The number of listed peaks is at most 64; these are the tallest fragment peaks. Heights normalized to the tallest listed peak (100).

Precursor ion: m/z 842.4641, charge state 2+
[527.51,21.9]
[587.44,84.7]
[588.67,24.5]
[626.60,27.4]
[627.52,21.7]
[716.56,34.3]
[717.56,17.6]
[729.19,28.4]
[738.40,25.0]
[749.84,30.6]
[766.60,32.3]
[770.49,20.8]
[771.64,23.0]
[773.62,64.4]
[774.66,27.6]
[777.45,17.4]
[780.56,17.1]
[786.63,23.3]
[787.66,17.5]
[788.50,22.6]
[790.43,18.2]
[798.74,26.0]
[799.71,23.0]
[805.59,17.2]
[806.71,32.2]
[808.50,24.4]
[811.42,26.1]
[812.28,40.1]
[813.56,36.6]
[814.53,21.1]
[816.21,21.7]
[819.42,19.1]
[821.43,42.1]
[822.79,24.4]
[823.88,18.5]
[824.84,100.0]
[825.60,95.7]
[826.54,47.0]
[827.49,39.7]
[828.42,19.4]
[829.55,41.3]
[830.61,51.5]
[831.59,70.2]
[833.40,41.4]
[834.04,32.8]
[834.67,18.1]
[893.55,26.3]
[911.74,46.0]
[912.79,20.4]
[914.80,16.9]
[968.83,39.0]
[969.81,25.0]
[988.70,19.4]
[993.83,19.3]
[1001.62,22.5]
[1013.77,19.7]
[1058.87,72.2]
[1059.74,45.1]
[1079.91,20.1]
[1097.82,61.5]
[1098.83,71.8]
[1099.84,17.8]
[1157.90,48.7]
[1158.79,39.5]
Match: SVQIVVGDLGEPETLK
Match probability: 0.99
Elemental formula: C74H126N18O26 | Calculated mass: 1682.9091 Da | Explained intensity: 38% | Bond coverage: 8 of 15 | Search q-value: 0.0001 | Observed mass: 1682.914 Da
Marked peaks: y5 = 587.44 | y10 = 1058.87 | y7 = 773.62 | b11 = 1097.82 | y11 = 1157.90 | b9 = 911.74 | y10 iso1 = 1059.74 | precursor-H2O^2+ = 833.40 | y11 iso1 = 1158.79 | b10 = 968.83 | y6 = 716.56 | y14^2+ = 749.84 | y7 iso1 = 774.66 | b6 = 626.60 | b8 = 798.74 | b10 iso1 = 969.81 | y9 = 1001.62 | b5 = 527.51 | b9 iso1 = 912.79 | y6 iso1 = 717.56 | b8-H2O = 780.56

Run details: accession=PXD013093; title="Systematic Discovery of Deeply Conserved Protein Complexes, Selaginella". The sample was sourced from Selaginella moellendorffii. Conditions of this sample: run type: fraction series; material: green tissue; extract: native protein extract, size exclusion chromatography; fraction: SEC fraction 20. Digestion of the proteins employed trypsin. Note that the instrument was Orbitrap Fusion Lumos. MS2 resolution: low (0.5 m/z tolerance).